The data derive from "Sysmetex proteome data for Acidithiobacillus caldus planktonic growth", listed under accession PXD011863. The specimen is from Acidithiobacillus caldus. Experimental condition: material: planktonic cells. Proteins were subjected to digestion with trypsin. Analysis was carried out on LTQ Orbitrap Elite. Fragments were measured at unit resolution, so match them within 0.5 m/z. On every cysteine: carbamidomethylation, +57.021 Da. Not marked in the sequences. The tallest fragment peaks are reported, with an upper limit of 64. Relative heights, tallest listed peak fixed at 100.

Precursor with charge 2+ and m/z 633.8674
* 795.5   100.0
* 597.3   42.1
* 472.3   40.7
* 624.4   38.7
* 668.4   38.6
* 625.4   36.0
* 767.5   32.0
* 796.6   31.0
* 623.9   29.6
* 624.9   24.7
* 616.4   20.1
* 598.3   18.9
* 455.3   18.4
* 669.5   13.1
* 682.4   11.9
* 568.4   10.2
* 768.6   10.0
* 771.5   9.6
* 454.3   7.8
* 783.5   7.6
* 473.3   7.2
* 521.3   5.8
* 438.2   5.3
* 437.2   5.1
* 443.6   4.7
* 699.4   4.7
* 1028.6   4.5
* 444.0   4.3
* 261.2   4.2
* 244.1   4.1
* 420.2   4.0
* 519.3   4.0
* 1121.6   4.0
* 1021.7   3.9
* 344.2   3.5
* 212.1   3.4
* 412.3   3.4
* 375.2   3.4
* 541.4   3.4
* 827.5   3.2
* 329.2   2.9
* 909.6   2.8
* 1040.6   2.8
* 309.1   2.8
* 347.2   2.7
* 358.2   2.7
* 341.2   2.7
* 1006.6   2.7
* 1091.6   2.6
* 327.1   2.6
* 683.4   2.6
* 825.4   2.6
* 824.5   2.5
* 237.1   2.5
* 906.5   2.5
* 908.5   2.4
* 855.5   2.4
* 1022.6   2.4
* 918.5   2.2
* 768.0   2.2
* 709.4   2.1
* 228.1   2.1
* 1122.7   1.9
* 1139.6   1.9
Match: ARIAGVNIPNNK - 99%
Modifications: none
Calculated mass: 1265.7204 Da
Precursor error: -0.1 ppm
Intensity explained: 39%
Backbone bonds with an ion: 8 of 11
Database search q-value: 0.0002
Organism: Acidithiobacillus caldus
Observed mass: 1265.720 Da
Order not fixed by the main ion series: A1-R2, G5-V6, N11-K12
Peaks accounted for:
mz,ion
261.2,y2
375.2,y3
472.3,y4
699.4,y6
855.5,y8
228.1,b2
341.2,b3
412.3,b4
568.4,b6
682.4,b7
795.5,b8
1006.6,b10
244.1,y2-NH3
358.2,y3-NH3
454.3,y4-H2O
455.3,y4-NH3
909.6,y9-NH3
1021.7,y10-H2O
473.3,y4 iso1
683.4,b7 iso1
796.6,b8 iso1